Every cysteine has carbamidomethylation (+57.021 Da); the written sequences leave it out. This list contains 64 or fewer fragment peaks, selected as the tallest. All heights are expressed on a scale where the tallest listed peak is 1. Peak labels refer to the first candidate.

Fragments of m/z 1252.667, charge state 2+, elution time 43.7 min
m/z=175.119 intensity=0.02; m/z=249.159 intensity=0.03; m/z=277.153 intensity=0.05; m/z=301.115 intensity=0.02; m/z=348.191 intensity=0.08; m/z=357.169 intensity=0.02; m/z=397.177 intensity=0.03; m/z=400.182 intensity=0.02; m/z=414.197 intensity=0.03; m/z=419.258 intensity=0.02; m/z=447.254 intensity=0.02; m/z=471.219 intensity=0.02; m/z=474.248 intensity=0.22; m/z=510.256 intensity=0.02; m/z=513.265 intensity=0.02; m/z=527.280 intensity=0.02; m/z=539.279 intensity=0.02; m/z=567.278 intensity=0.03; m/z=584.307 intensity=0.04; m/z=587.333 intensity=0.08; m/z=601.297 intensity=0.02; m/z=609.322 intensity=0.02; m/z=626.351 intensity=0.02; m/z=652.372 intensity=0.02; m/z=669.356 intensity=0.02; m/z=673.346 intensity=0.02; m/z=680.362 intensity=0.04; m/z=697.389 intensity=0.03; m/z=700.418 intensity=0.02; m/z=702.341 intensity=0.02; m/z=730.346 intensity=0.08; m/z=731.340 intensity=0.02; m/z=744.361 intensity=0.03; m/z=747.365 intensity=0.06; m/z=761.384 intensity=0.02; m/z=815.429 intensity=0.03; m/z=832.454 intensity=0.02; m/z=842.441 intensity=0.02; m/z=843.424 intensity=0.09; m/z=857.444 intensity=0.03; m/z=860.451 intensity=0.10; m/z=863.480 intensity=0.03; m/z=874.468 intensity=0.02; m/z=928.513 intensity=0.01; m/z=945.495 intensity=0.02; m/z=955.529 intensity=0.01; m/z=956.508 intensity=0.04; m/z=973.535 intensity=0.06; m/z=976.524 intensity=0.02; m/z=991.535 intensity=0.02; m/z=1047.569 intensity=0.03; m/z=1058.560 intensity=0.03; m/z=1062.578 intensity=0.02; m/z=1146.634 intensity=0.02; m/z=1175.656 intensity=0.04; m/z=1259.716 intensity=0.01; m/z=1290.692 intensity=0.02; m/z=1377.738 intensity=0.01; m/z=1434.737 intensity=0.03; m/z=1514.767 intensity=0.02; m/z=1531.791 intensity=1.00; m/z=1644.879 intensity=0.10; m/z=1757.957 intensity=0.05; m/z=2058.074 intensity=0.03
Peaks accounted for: [(175.12, "y1"), (249.16, "a2"), (277.15, "b2"), (301.12, "GNE internal"), (348.19, "b3"), (400.18, "VGNE internal"), (414.20, "GNEL internal"), (447.25, "b4"), (474.25, "y4"), (587.33, "y5"), (601.30, "b6-17"), (680.36, "y12-18^2+"), (700.42, "y6"), (730.35, "b7-17"), (747.37, "b7"), (832.45, "a8"), (842.44, "b8-18"), (843.42, "b8-17"), (860.45, "b8"), (863.48, "y7"), (955.53, "b9-18"), (956.51, "b9-17"), (973.54, "b9"), (991.54, "y8"), (1062.58, "y9"), (1175.66, "y10"), (1290.69, "y11"), (1434.74, "y13"), (1514.77, "y14-17"), (1531.79, "y14"), (1644.88, "y15"), (1757.96, "y16"), (2058.07, "y19")]
Candidate peptides:
1. YIAVGNELIPGSDLAQYILPAMR (almost certain)
PTMs: none; Bond coverage: 16 of 22; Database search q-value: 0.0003; Neutral mass: 2503.319 Da

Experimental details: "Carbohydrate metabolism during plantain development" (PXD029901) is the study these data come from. Material from Musa AAB Group was analysed. Conditions of this sample: material: fruit pulp; extract: phenol extraction, ammonium acetate precipitation, tryptic digest. Protein digestion was performed with trypsin. Instrument for these spectra: Q Exactive.